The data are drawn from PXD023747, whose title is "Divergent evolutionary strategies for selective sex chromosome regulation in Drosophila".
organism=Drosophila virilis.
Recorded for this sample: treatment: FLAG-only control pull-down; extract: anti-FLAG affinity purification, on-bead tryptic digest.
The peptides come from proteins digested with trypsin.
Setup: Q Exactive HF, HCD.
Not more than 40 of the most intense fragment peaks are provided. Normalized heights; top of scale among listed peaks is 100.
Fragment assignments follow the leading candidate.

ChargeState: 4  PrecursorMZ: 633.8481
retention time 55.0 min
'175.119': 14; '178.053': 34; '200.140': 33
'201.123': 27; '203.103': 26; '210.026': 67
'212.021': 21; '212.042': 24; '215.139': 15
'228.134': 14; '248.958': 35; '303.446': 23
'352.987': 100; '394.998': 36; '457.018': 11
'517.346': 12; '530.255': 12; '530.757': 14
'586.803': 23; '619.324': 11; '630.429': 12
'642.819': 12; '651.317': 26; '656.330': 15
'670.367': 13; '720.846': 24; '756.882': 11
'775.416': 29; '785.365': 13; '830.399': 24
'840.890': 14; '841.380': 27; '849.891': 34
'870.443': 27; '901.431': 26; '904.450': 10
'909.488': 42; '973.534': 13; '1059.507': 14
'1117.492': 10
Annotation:
* 175.119 = y1
* 517.346 = y4
* 630.429 = y5
* 909.488 = y15 2+
* 973.534 = y16 2+
* 228.134 = b2
* 870.443 = b15 2+
* 200.140 = a2
Candidate: NLYPVKPRPPQGYNDYLLTKR (0.90)
Formula: C117H182N32O31; Monoisotopic mass: 2531.3649 Da; Precursor mass error: -0.6 ppm; Matched intensity: 18%; Backbone bonds with an ion: 7 of 20; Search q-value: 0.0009; Taxon: Drosophila virilis